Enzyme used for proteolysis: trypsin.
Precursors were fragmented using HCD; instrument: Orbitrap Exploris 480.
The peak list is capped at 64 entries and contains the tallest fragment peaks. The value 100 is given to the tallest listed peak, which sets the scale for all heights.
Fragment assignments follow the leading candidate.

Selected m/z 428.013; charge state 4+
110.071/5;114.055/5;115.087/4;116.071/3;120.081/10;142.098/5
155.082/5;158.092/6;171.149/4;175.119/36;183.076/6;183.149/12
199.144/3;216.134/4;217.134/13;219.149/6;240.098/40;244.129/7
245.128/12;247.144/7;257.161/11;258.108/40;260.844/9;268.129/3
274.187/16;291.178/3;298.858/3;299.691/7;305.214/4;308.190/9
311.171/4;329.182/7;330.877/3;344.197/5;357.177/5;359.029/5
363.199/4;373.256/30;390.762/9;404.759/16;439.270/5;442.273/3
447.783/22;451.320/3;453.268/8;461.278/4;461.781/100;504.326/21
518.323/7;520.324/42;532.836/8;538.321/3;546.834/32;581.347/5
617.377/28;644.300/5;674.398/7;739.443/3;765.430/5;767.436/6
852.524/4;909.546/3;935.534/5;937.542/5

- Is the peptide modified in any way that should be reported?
  Yes. Reportable: a TMTpro tag on the N-terminus.

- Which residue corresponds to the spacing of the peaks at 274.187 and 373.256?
  They sit 99.069 apart, and that matches valine (V) (residue mass 99.068).

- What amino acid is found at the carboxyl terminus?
  That is arginine (R).

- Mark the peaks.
  - 175.119: y1+
- 274.187: y2+
- 373.256: y3+
- 520.324: y4+
- 617.377: y5+
- 674.398: y6+
- 442.273: b1+
- 299.691: b2++
- 404.759: b4++
- 461.781: b5++
- 308.190: b5+++
- 518.323: b6++
- 546.834: b7++
- 158.092: y1-NH3+
- 257.161: y2-NH3+
- 581.347: b2-NH3+
- 291.178: b2-NH3++
- 453.268: b5-NH3++
- 538.321: b7-NH3++
- 155.082: internal-GP
- 171.149: internal-VV-CO
- 199.144: internal-VV
- 217.134: internal-PF-CO
- 219.149: internal-FV-CO
- 245.128: internal-PF
- 247.144: internal-FV
- 344.197: internal-PFV
- 110.071: immonium H
- 120.081: immonium F
- 305.214: tag ion

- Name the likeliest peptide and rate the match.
  (tmtpro)-HRPLNLGPFVVR - very high, 99%

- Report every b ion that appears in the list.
  b1, b2, b4, b5, b6 and b7.

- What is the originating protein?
  Large ribosomal subunit protein uL1m (MRPL1, Q9BYD6), residues 281 to 292.